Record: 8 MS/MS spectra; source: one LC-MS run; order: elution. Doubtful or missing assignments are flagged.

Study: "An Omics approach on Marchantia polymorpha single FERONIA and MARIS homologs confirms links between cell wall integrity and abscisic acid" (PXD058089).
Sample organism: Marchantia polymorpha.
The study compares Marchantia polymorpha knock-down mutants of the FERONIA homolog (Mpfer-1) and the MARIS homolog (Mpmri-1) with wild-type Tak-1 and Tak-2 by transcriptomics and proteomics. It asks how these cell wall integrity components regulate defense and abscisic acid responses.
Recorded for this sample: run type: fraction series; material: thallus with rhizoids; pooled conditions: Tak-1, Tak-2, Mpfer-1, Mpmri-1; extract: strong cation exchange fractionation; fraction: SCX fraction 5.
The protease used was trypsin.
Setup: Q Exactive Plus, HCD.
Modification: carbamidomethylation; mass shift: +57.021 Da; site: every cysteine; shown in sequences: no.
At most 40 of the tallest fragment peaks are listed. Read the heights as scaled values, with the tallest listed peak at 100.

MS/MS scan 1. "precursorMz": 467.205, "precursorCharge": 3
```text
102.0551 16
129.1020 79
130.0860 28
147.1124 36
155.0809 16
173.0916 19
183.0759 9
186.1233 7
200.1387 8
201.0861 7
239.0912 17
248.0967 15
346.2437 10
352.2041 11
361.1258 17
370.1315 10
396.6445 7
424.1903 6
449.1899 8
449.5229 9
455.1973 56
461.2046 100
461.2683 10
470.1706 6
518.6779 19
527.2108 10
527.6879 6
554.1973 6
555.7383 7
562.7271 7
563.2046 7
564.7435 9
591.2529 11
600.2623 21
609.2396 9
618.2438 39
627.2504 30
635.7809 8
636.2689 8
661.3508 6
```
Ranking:
- EAAGKEDAEDAKK plus a calcium ion in place of two protons (+37.947 Da), site not determined (good, 90%)
Peak labels:
```text
102.0551 16 (a(1))
129.1020 79 (y(1)-H2O)
130.0860 28 (y(1)-NH3)
147.1124 36 (y(1))
155.0809 16 (?)
173.0916 19 (a(2))
183.0759 9 (b(2)-H2O)
186.1233 7 (int(GK))
200.1387 8 (int(AK))
201.0861 7 (b(2))
239.0912 17 (?)
248.0967 15 (?)
346.2437 10 (y(3))
352.2041 11 (?)
361.1258 17 (b(7)-H2O++)
370.1315 10 (b(7)++)
396.6445 7 (b(8)-H2O++)
424.1903 6 (y(12)+++)
449.1899 8 (?)
449.5229 9 (?)
455.1973 56 (?)
461.2046 100 (p-H2O+++)
461.2683 10 (y(4))
470.1706 6 (b(9)++)
518.6779 19 (b(10)-H2O++)
527.2108 10 (?)
527.6879 6 (b(10)++)
554.1973 6 (b(11)-H2O++)
555.7383 7 (y(10)-H2O++)
562.7271 7 (?)
563.2046 7 (b(11)++)
564.7435 9 (y(10)++)
591.2529 11 (y(11)-H2O++)
600.2623 21 (y(11)++)
609.2396 9 (?)
618.2438 39 (b(12)-H2O++)
627.2504 30 (b(12)++)
635.7809 8 (y(12)++)
636.2689 8 (?)
661.3508 6 (y(6))
```

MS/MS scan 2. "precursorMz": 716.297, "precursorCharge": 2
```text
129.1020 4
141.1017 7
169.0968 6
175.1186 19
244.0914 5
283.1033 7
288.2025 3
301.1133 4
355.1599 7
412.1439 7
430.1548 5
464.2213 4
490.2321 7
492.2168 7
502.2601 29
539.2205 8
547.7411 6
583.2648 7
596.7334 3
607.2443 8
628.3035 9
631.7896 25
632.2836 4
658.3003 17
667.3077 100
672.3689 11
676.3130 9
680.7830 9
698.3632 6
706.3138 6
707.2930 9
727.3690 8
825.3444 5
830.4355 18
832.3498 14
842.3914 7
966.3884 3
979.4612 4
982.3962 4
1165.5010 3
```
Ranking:
- APADHDVGS[+79.9663]PTER (firm, 98%)
Explained intensity: 74%
Peak labels:
```text
129.1020 4 (?)
141.1017 7 (a(2))
169.0968 6 (b(2))
175.1186 19 (y(1))
244.0914 5 (?)
283.1033 7 (?)
288.2025 3 (?)
301.1133 4 (?)
355.1599 7 (b(4))
412.1439 7 (?)
430.1548 5 (?)
464.2213 4 (a(5))
490.2321 7 (y(9)-H3PO4++)
492.2168 7 (b(5))
502.2601 29 (y(4))
539.2205 8 (y(9)++)
547.7411 6 (y(10)-H3PO4++)
583.2648 7 (y(11)-H3PO4++)
596.7334 3 (y(10)++)
607.2443 8 (b(6))
628.3035 9 (y(6)-H3PO4)
631.7896 25 (y(12)-H3PO4++)
632.2836 4 (?)
658.3003 17 (?)
667.3077 100 (p-H3PO4++)
672.3689 11 (?)
676.3130 9 (?)
680.7830 9 (y(12)++)
698.3632 6 (?)
706.3138 6 (b(7))
707.2930 9 (p-H2O++)
727.3690 8 (y(7)-H3PO4)
825.3444 5 (y(7))
830.4355 18 (?)
832.3498 14 (b(9)-H3PO4)
842.3914 7 (y(8)-H3PO4)
966.3884 3 (?)
979.4612 4 (y(9)-H3PO4)
982.3962 4 (?)
1165.5010 3 (?)
```

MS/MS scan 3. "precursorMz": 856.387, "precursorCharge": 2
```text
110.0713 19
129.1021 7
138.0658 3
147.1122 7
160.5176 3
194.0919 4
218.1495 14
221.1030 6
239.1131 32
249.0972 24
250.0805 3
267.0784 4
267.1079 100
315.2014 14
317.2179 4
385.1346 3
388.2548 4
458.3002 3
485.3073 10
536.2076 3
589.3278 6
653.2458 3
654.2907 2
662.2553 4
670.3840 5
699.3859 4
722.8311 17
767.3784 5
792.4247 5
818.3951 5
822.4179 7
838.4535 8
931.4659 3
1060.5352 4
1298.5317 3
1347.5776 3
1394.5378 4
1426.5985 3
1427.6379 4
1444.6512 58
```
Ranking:
- HEPGDDELNDNSAVAK selected as M+1 (firm, 99%)
Explained intensity: 77%
Peak labels:
```text
110.0713 19 (imm(H))
129.1021 7 (y(1)-H2O)
138.0658 3 (?)
147.1122 7 (y(1))
160.5176 3 (?)
194.0919 4 (?)
218.1495 14 (y(2))
221.1030 6 (?)
239.1131 32 (a(2))
249.0972 24 (b(2)-H2O)
250.0805 3 (?)
267.0784 4 (?)
267.1079 100 (b(2))
315.2014 14 (?)
317.2179 4 (y(3))
385.1346 3 (int(PGDD))
388.2548 4 (y(4))
458.3002 3 (?)
485.3073 10 (?)
536.2076 3 (b(5))
589.3278 6 (y(6))
653.2458 3 (b(12)-H2O++)
654.2907 2 (?)
662.2553 4 (b(12)++)
670.3840 5 (?)
699.3859 4 (?)
722.8311 17 (y(14)++)
767.3784 5 (?)
792.4247 5 (?)
818.3951 5 (y(8))
822.4179 7 (?)
838.4535 8 (?)
931.4659 3 (?)
1060.5352 4 (y(10))
1298.5317 3 (?)
1347.5776 3 (?)
1394.5378 4 (b(13))
1426.5985 3 (?)
1427.6379 4 (y(14)-NH3)
1444.6512 58 (y(14))
```

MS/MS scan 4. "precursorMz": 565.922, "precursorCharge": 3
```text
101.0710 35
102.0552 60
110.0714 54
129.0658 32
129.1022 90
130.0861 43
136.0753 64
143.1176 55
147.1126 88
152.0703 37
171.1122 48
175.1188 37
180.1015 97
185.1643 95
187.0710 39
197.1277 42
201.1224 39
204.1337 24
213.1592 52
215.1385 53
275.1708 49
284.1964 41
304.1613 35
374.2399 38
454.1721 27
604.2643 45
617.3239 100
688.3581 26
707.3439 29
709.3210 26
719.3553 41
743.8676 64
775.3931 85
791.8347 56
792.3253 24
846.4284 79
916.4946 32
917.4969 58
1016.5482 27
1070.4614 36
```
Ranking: none found

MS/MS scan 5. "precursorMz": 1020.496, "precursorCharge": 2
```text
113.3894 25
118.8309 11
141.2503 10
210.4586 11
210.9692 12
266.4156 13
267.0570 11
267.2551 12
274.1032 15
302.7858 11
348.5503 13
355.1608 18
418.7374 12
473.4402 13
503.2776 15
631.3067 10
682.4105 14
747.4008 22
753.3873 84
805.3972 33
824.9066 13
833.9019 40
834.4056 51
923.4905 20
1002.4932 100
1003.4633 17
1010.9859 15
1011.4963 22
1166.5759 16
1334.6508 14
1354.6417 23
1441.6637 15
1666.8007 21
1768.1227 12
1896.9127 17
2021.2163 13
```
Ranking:
- ADSVGPASSTENGLPATHAEK selected as M+1 (good, 90%)
Explained intensity: 48%
Peak labels:
```text
113.3894 25 (?)
118.8309 11 (?)
141.2503 10 (?)
210.4586 11 (?)
210.9692 12 (?)
266.4156 13 (?)
267.0570 11 (?)
267.2551 12 (?)
274.1032 15 (b(3))
302.7858 11 (?)
348.5503 13 (?)
355.1608 18 (b(4)-H2O)
418.7374 12 (?)
473.4402 13 (?)
503.2776 15 (?)
631.3067 10 (?)
682.4105 14 (?)
747.4008 22 (?)
753.3873 84 (y(7))
805.3972 33 (y(16)++)
824.9066 13 (y(17)-H2O++)
833.9019 40 (y(17)++)
834.4056 51 (y(17)++ M+1)
923.4905 20 (y(9))
1002.4932 100 (?)
1003.4633 17 (?)
1010.9859 15 (p-H2O++)
1011.4963 22 (p-H2O++ M+1)
1166.5759 16 (y(11))
1334.6508 14 (?)
1354.6417 23 (y(13))
1441.6637 15 (?)
1666.8007 21 (y(17))
1768.1227 12 (?)
1896.9127 17 (?)
2021.2163 13 (?)
```

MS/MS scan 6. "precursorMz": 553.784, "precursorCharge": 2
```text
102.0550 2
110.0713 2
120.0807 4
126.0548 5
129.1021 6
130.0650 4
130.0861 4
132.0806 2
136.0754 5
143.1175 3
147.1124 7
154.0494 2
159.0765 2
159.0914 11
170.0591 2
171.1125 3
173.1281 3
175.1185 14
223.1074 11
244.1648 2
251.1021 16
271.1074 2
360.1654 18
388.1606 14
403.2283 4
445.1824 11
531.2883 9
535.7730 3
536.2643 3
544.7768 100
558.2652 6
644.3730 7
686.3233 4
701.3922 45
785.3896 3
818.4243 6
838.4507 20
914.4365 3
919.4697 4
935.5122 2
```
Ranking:
- WTTQEEALK selected as M+1 (fair, 70%)
- other (speculative, 30%)
Peak labels:
```text
102.0550 2 (imm(E))
110.0713 2 (?)
120.0807 4 (?)
126.0548 5 (?)
129.1021 6 (y(1)-H2O)
130.0650 4 (?)
130.0861 4 (y(1)-NH3)
132.0806 2 (?)
136.0754 5 (?)
143.1175 3 (?)
147.1124 7 (y(1))
154.0494 2 (?)
159.0765 2 (?)
159.0914 11 (imm(W))
170.0591 2 (?)
171.1125 3 (?)
173.1281 3 (?)
175.1185 14 (?)
223.1074 11 (?)
244.1648 2 (?)
251.1021 16 (?)
271.1074 2 (?)
360.1654 18 (?)
388.1606 14 (?)
403.2283 4 (?)
445.1824 11 (?)
531.2883 9 (?)
535.7730 3 (?)
536.2643 3 (?)
544.7768 100 (p-NH3++)
558.2652 6 (?)
644.3730 7 (?)
686.3233 4 (?)
701.3922 45 (?)
785.3896 3 (?)
818.4243 6 (y(7))
838.4507 20 (?)
914.4365 3 (?)
919.4697 4 (y(8))
935.5122 2 (?)
```

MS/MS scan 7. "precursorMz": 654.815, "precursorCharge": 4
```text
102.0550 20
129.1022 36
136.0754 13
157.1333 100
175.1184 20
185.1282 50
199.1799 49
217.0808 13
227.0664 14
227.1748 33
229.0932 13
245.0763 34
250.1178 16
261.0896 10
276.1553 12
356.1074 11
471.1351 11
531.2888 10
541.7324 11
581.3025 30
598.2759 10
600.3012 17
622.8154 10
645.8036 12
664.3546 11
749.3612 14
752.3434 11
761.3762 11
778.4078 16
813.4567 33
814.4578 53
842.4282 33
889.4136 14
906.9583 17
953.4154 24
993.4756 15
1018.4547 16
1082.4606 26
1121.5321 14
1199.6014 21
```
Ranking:
- ALEDEDEEGADLKPQVNGAGGKDEK selected as M+2 (good, 90%)
Explained intensity: 39%
Peak labels:
```text
102.0550 20 (imm(E))
129.1022 36 (y(1)-H2O)
136.0754 13 (?)
157.1333 100 (a(2))
175.1184 20 (?)
185.1282 50 (b(2))
199.1799 49 (?)
217.0808 13 (?)
227.0664 14 (?)
227.1748 33 (?)
229.0932 13 (?)
245.0763 34 (?)
250.1178 16 (?)
261.0896 10 (?)
276.1553 12 (y(2))
356.1074 11 (?)
471.1351 11 (?)
531.2888 10 (?)
541.7324 11 (?)
581.3025 30 (?)
598.2759 10 (?)
600.3012 17 (y(12)++)
622.8154 10 (?)
645.8036 12 (?)
664.3546 11 (y(13)++)
749.3612 14 (?)
752.3434 11 (?)
761.3762 11 (y(8))
778.4078 16 (y(15)++)
813.4567 33 (?)
814.4578 53 (?)
842.4282 33 (y(17)++)
889.4136 14 (?)
906.9583 17 (y(18)++)
953.4154 24 (?)
993.4756 15 (?)
1018.4547 16 (?)
1082.4606 26 (?)
1121.5321 14 (?)
1199.6014 21 (y(12))
```

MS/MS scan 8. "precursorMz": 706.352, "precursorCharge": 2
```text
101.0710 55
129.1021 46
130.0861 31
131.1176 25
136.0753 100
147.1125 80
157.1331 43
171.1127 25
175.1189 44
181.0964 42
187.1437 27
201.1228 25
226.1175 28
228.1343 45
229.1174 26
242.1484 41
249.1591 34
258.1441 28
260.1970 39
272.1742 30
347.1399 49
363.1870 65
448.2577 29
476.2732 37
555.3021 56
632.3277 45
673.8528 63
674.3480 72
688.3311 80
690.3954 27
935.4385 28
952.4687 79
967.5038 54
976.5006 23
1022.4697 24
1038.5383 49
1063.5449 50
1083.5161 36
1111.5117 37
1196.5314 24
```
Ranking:
- M[+15.9949]PQANYTILSEK selected as M+1 (firm, 99%)
Explained intensity: 43%
Peak labels:
```text
101.0710 55 (imm(Q))
129.1021 46 (y(1)-H2O)
130.0861 31 (y(1)-NH3)
131.1176 25 (?)
136.0753 100 (imm(Y))
147.1125 80 (y(1))
157.1331 43 (?)
171.1127 25 (?)
175.1189 44 (?)
181.0964 42 (b(2)-CH4SO)
187.1437 27 (?)
201.1228 25 (?)
226.1175 28 (?)
228.1343 45 (?)
229.1174 26 (?)
242.1484 41 (?)
249.1591 34 (?)
258.1441 28 (y(2)-H2O)
260.1970 39 (?)
272.1742 30 (?)
347.1399 49 (?)
363.1870 65 (y(3))
448.2577 29 (?)
476.2732 37 (y(4))
555.3021 56 (?)
632.3277 45 (y(11)++)
673.8528 63 (p-CH4SO++)
674.3480 72 (?)
688.3311 80 (?)
690.3954 27 (y(6))
935.4385 28 (b(8))
952.4687 79 (?)
967.5038 54 (y(8))
976.5006 23 (?)
1022.4697 24 (?)
1038.5383 49 (y(9))
1063.5449 50 (?)
1083.5161 36 (?)
1111.5117 37 (?)
1196.5314 24 (?)
```